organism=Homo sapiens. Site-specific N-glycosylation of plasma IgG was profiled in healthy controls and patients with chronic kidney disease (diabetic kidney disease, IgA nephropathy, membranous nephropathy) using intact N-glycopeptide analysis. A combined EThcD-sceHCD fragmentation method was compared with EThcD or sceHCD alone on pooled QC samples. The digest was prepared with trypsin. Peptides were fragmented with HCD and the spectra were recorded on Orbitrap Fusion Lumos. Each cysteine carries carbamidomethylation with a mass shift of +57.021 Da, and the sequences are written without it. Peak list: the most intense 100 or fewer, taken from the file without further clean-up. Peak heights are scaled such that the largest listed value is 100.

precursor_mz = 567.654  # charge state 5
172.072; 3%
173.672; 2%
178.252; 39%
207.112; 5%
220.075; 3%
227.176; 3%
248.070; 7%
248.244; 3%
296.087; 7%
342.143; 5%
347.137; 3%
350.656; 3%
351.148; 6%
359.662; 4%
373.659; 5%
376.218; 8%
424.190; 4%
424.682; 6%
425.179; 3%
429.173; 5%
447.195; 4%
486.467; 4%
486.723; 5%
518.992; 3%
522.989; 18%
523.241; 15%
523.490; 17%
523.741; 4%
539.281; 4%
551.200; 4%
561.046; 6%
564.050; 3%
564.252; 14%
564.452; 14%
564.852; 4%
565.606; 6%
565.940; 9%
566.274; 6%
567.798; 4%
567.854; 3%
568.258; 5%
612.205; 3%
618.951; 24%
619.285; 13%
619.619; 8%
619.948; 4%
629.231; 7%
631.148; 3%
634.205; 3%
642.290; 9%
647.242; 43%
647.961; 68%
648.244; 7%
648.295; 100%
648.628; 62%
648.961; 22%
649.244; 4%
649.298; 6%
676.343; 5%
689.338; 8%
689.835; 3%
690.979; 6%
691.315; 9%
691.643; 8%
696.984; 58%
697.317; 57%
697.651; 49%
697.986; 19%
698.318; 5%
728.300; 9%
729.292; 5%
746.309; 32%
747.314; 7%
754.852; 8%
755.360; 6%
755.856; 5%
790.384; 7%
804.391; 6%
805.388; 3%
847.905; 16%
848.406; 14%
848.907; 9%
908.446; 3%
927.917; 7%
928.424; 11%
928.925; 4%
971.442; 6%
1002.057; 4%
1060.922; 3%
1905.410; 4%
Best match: W[Dioxidation]QEGNVFSCSVMHEALHNHYTQK
Match confidence: 85%
Mods: dioxidation on W1
Formula: C122H176N36O39S2
Calculated monoisotopic mass: 2833.2337 Da
Intensity explained: 75%
Bond coverage: 13 of 22
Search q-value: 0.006
Assignments: internal-GN (172.072), internal-SC-CO (220.075), internal-SC (248.070), b2 (347.137), y3 (376.218), internal-QEGN (429.173), y4 (539.281), prec-H2O^5 (564.050), prec-NH3^5 (564.252), prec-NH3^5 iso1 (564.452), y14+++ (565.606), y14+++ iso1 (565.940), y14+++ iso2 (566.274), y15+++ (618.951), y15+++ iso1 (619.285), y15+++ iso2 (619.619), y15+++ iso3 (619.948), b5-H2O (629.231), b5 (647.242), y16+++ (647.961), b5 iso1 (648.244), y16+++ iso1 (648.295), y16+++ iso2 (648.628), y16+++ iso3 (648.961), y5 (676.343), y11++ (689.338), y11++ iso1 (689.835), y17+++ (696.984), y17+++ iso1 (697.317), y17+++ iso2 (697.651), y17+++ iso3 (697.986), b6-H2O (728.300), b6 (746.309), b6 iso1 (747.314), y12++ (754.852), y12++ iso1 (755.360), y12++ iso2 (755.856), y6 (790.384), y13++ (804.391), y14++ (847.905), y14++ iso1 (848.406), y14++ iso2 (848.907), y15++ (927.917), y15++ iso1 (928.424), y15++ iso2 (928.925), y16++ (971.442)